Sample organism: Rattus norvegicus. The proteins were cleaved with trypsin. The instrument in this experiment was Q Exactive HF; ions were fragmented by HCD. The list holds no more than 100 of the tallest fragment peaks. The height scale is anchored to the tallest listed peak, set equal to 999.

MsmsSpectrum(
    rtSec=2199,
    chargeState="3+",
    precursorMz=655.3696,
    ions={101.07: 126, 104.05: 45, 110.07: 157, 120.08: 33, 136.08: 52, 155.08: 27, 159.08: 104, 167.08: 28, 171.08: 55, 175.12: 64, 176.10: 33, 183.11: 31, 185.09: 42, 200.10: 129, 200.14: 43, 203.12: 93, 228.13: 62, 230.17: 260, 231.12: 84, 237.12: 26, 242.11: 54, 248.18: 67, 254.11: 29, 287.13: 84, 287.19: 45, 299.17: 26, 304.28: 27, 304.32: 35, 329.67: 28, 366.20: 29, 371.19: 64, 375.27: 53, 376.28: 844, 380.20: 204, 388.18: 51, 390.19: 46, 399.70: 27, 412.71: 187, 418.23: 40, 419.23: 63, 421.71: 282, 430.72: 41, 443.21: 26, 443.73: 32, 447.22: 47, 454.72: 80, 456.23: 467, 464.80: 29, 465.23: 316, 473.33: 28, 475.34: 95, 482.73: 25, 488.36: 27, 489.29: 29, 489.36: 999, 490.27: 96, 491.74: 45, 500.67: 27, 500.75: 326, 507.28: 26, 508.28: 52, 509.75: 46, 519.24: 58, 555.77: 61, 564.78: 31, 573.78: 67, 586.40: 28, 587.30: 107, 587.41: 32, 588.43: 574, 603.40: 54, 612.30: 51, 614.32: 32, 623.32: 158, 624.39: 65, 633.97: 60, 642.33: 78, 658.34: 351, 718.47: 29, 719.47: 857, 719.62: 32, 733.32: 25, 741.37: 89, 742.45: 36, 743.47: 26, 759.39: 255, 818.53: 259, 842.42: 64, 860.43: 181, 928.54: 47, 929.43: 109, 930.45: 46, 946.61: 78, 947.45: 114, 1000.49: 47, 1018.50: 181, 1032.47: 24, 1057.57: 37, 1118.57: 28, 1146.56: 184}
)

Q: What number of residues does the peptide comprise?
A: 16 residues in total.

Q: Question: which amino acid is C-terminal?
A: Lysine (K)

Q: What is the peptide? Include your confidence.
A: (tmt)-GEGGGATTSAQVMVIK(tmt) (99%)

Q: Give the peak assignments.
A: 376.28: y1 +K(tmt), 489.36: y2 +I, 588.43: y3 +V, 719.47: y4 +M, 818.53: y5 +V, 287.19: b1 +(tmt)-G, 587.30: b5, 658.34: b6 +A, 759.39: b7 +T, 860.43: b8 +T, 1018.50: b10 +SA, 1146.56: b11 +Q, 741.37: b7-18, 842.42: b8-18, 1000.49: b10-18, 1118.57: a11, 159.08: internal SA, 200.10: internal AQ, 200.14: internal QV-28, 203.12: internal VM-28, 228.13: internal QV, 231.12: internal VM, 287.13: internal SAQ, 299.17: internal AQV, 388.18: internal TSAQ, 101.07: Imm-Q, 104.05: Imm-M, 230.17: tag ion

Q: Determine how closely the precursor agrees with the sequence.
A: Calculated m/z 655.3677 implies an error of +2.8 ppm.

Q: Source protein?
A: Methyl-CpG-binding protein 2 (Mecp2, Q00566), residues 234 to 249.